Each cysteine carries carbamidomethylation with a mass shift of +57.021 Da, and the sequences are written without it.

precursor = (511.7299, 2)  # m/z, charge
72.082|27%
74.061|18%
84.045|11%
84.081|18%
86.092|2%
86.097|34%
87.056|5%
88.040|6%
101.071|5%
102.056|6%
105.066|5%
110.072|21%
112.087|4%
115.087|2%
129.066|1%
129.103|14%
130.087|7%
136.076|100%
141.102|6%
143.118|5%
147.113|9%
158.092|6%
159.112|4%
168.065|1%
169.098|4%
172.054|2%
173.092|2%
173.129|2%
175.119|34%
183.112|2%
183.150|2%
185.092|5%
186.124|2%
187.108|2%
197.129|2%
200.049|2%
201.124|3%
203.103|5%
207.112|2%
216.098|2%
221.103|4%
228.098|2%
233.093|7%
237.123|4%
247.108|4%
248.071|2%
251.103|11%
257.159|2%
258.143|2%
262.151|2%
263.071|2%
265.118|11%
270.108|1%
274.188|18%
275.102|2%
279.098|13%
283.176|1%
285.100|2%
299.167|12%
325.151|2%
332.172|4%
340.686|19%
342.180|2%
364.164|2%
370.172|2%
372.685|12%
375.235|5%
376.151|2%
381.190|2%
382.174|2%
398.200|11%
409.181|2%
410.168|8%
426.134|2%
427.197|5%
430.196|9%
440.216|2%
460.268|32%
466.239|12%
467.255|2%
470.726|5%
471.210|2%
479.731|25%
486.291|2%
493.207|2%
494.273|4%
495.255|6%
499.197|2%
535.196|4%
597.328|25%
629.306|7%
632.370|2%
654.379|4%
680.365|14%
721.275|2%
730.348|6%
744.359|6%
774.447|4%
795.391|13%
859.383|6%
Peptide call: YDM(ox)HWVR (confidence 0.99)
Modifications: oxidation on M3
Molecular formula: C46H63N13O12S
Monoisotopic mass: 1021.4440 Da
Precursor error: +1.2 ppm
Backbone bonds with an ion: 6 of 6
From protein: Immunoglobulin heavy variable 3-13 (IGHV3-13, P01766)
Location: 51-57
Measured neutral mass: 1021.445 Da
Stretches of unproven order: none
Matched peaks:
m/z 72.082: imm(V)
m/z 88.040: imm(D)
m/z 110.072: imm(H)
m/z 112.087: imm(R-NH3)
m/z 136.076: imm(Y)
m/z 158.092: y1-NH3
m/z 175.119: y1
m/z 251.103: a2
m/z 257.159: y2-NH3
m/z 263.071: int DM(ox)
m/z 274.188: y2
m/z 279.098: b2
m/z 285.100: int M(ox)H
m/z 299.167: y4 2+
m/z 340.686: y5-CH4SO 2+
m/z 372.685: y5 2+
m/z 398.200: y6-CH4SO 2+
m/z 426.134: b3
m/z 430.196: y6 2+
m/z 460.268: y3
m/z 479.731: p-CH4SO 2+
m/z 499.197: b4-CH4SO
m/z 597.328: y4
m/z 680.365: y5-CH4SO
m/z 744.359: y5
m/z 795.391: y6-CH4SO
m/z 859.383: y6

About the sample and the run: The biological source of the sample is Homo sapiens. Serum autoantibodies from pemphigus patients were affinity-purified on the autoantigen desmoglein, and the bound and unbound antibody fractions were sequenced by mass spectrometry. The aim was to define the clonal diversity and variable gene usage of the serum autoantibody response and compare it with genetic (phage display) data. Some patients were sampled repeatedly over years to follow clonal dynamics. Sample details: material: serum antibodies; extract: desmoglein affinity column unbound fraction; method: LC-MS/MS, Q Exactive Plus. Fragmentation mode: HCD.